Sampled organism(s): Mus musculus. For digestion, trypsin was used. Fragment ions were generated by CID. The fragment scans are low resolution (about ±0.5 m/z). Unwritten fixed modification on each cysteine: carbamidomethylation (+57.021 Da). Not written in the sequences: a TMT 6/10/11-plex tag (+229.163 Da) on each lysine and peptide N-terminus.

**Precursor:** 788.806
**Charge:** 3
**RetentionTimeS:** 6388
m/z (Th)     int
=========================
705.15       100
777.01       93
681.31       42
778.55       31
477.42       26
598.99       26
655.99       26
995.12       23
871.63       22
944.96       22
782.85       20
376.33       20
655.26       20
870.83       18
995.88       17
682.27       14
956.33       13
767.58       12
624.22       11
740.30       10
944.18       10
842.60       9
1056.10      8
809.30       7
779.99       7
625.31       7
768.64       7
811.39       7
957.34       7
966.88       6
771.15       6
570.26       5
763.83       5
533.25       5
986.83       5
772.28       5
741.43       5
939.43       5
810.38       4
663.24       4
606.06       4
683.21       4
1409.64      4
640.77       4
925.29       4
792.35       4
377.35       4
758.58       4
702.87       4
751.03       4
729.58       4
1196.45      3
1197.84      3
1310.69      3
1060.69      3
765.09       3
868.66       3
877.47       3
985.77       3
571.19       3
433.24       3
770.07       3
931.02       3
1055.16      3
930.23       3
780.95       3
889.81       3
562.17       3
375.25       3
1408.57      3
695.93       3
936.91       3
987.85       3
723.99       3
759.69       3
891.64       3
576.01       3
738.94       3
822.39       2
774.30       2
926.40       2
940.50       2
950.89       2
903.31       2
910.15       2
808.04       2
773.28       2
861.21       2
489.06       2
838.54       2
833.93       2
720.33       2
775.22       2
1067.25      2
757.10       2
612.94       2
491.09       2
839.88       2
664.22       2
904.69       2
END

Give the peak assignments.
- 705.15: b12²⁺
- 777.01: y12²⁺
- 681.31: y4
- 778.55: b13²⁺
- 477.42: y2
- 598.99: b10²⁺
- 995.12: b17²⁺
- 944.96: b16²⁺
- 782.85: precursor-H2O³⁺
- 376.33: y1
- 655.26: b11²⁺
- 870.83: b15²⁺
- 682.27: y4 13C
- 956.33: y6
- 624.22: y3
- 740.30: b5
- 842.60: b14²⁺
- 809.30: y5
- 811.39: b6
- 957.34: y6 13C
- 570.26: b3
- 741.43: b5 13C
- 810.38: y5 13C
- 377.35: y1 13C
- 1196.45: b10

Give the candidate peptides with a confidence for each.
INLAVANTGILVFQGFTK, probability 99%

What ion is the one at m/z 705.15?
m/z 705.15 is identified as b12²⁺, representing the first 12 residues (INLAVANTGILV), charge 2+.